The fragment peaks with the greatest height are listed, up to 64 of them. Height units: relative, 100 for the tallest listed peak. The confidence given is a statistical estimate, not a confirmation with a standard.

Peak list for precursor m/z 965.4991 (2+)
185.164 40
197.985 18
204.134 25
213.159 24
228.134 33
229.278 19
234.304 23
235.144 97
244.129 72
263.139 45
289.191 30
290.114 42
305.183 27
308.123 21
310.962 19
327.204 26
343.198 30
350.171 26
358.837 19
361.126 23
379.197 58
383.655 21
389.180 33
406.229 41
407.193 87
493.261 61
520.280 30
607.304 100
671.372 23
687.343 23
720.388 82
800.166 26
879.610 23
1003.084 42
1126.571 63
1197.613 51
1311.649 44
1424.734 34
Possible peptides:
1. VYSGVLNAGSYVLNSTTGK - 99%
Formula: C85H136N22O29; Mass error: -0.4 ppm; Species: Chlorobaculum tepidum; Order not fixed by the main ion series: V1-Y2, G9-V12, G18-K19
Peak identities: y(6) at 607.304, a(2) at 235.144, b(4) at 407.193, y(7) at 720.388, internal SGV at 244.129, y(11) at 1126.571, y(5) at 493.261, a(4) at 379.197, y(12) at 1197.613, b(2) at 263.139, y(13) at 1311.649, internal YSG-H2O at 290.114, y(4) at 406.229, internal VL-CO at 185.164, y(14) at 1424.734, internal LN at 228.134, b(4)-H2O at 389.180, y(3) at 305.183, internal VLN at 327.204, b(3) at 350.171, y(2) at 204.134, internal VL at 213.159, internal YSG at 308.123

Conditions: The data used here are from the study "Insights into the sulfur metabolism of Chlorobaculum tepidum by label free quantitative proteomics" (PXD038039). Taxonomy: Chlorobaculum tepidum TLS. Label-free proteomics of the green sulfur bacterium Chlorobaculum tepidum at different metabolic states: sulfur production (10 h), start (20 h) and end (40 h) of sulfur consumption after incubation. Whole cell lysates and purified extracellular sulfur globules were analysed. The protease here was trypsin. Which fragmentation method? HCD.